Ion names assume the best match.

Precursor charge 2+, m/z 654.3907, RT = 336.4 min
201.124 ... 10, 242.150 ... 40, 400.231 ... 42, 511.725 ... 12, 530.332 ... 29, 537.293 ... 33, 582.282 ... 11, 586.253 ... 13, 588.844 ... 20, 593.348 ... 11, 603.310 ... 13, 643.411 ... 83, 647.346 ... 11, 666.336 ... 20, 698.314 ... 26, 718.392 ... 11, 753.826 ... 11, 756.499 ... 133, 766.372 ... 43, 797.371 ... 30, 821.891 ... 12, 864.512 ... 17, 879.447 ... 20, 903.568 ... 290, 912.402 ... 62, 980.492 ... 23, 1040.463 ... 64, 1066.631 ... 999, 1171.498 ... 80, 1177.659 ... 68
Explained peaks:
530.332: y(4)
643.411: y(5) +L
756.499: y(6) +L
903.568: y(7) +F
1066.631: y(8) +Y
242.150: b(2) +LQ
1177.659: y(9)-NH3
588.844: y(9)-H2O(2+)
Assignment: LQYFLLELLR (0.99)
Mods: none; Elemental formula: C64H102N14O15; Theoretical neutral mass: 1306.7649 Da; Matched intensity: 74%; Cleavages seen: 5 of 9; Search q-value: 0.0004; Species: Toxoplasma gondii; Observed mass: 1306.767 Da; Stretches of unproven order: L1-Q2, E7-R10

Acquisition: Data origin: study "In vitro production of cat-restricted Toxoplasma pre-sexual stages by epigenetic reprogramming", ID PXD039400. Species listed for the study: Homo sapiens and Toxoplasma gondii RH. Recorded for this sample: strain: RH AP2XII-1 mAID / AP2XI-2 mAID; material: infected human foreskin fibroblast cells; genotype: AP2XII-1 and AP2XI-2 conditional double knockdown (auxin-inducible degron); treatment: indole-3-acetic acid (AP2 depletion); time: 48 h; medium: DMEM with 10% fetal bovine serum. Proteolysis was carried out with trypsin. The spectra were recorded on Q Exactive HF.